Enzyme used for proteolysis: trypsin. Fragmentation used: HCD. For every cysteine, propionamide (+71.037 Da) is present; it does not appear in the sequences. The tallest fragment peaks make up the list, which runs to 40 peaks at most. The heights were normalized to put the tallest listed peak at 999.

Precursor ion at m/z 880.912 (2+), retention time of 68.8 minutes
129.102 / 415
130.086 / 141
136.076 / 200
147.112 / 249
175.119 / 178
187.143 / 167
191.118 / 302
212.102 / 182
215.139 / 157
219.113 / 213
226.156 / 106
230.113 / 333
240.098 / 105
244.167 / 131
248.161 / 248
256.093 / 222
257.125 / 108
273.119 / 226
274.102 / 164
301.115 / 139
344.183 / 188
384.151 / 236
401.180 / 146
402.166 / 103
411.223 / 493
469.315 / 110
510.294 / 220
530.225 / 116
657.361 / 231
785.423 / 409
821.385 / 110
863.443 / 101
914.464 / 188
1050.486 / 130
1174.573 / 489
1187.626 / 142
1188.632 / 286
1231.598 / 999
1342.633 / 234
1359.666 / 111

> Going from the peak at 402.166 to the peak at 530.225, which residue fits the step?
It works out to 128.059, which fits glutamine (Q) (residue mass 128.059).

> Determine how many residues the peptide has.
Residues: 16.

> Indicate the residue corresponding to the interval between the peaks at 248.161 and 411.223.
Between the peaks lies a gap of 163.062, matching tyrosine (Y), for which the residue mass is 163.063.

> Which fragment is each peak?
147.112 [y1 +K] | 248.161 [y2 +T] | 411.223 [y3 +Y] | 510.294 [y4 +V] | 657.361 [y5 +F] | 785.423 [y7 +GA] | 914.464 [y8 +E] | 1174.573 [y10 +PY] | 1231.598 [y11 +G] | 1359.666 [y12 +Q] | 274.102 [b3 +GDT] | 402.166 [b4 +Q] | 530.225 [b5 +Q] | 129.102 [y1-H2O] | 130.086 [y1-NH3] | 1342.633 [y12-NH3] | 256.093 [b3-H2O] | 384.151 [b4-H2O] | 191.118 [int. AF-CO] | 212.102 [int. TQ-H2O] | 219.113 [int. AF] | 230.113 [int. TQ] | 257.125 [int. QQ] | 136.076 [immonium Y]

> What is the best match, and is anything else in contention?
GDTQQGPYEGAFVYTK (prob. 99%)

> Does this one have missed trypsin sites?
No missed sites.

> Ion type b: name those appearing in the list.
b3, b4 and b5.